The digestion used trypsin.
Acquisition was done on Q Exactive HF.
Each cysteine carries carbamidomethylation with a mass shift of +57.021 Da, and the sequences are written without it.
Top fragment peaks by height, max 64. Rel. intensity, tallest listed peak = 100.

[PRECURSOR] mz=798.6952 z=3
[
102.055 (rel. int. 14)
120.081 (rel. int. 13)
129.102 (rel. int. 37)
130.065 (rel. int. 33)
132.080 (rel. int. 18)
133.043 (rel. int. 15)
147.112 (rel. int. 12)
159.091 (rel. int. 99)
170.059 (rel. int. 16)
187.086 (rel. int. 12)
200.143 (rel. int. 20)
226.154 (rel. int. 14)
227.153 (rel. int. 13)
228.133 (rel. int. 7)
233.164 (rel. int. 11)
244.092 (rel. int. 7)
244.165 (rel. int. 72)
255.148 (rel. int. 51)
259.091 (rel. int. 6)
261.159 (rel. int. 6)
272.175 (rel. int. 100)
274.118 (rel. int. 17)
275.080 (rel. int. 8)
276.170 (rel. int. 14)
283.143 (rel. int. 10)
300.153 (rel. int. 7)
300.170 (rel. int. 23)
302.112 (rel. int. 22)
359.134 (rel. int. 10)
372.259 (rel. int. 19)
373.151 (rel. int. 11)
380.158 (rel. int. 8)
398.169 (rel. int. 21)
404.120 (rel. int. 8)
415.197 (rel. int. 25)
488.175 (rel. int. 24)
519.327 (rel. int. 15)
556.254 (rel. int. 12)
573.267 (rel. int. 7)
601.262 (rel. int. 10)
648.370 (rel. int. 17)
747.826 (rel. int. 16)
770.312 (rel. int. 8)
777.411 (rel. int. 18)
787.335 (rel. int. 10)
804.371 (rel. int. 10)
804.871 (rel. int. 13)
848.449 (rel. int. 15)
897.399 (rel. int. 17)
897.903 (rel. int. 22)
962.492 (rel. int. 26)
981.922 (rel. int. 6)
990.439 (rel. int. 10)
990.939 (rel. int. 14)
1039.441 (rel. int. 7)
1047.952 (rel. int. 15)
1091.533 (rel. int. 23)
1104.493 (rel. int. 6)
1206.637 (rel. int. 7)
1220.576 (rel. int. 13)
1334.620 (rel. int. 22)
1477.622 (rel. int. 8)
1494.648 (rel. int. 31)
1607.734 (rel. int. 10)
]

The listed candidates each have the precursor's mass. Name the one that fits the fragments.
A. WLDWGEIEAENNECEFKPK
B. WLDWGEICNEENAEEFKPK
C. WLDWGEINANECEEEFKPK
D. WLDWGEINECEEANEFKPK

B
Count the b and y ions that match: 16 for A, 22 for B, 17 for C and 18 for D.

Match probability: 99%
Peaks accounted for: y1 147.11 | y2 244.17 | y3 372.26 | y4 519.33 | y5 648.37 | y6 777.41 | y7 848.45 | y8 962.49 | y9 1091.53 | y10 1220.58 | y11 1334.62 | y12 1494.65 | y12++ 747.83 | y13 1607.73 | y13++ 804.37 | y15++ 897.40 | y16++ 990.44 | y17++ 1047.95 | y18++ 1104.49 | b2 300.17 | b3 415.20 | b6 787.34 | y1-H2O 129.10 | y2-H2O 226.15 | y12-NH3 1477.62 | y16-NH3++ 981.92 | y17-NH3++ 1039.44 | a2 272.18 | internal NE 244.09 | internal EE 259.09 | internal DW-CO 274.12 | internal CN 275.08 | internal FK 276.17 | internal GEI 300.15 | internal DW 302.11 | internal DWG 359.13 | internal WGE 373.15 | internal CNE 404.12 | internal DWGE 488.18 | immonium E 102.06 | immonium F 120.08 | immonium C(cam) 133.04 | immonium W 159.09 | y13++ iso1 804.87 | y15++ iso1 897.90 | y16++ iso1 990.94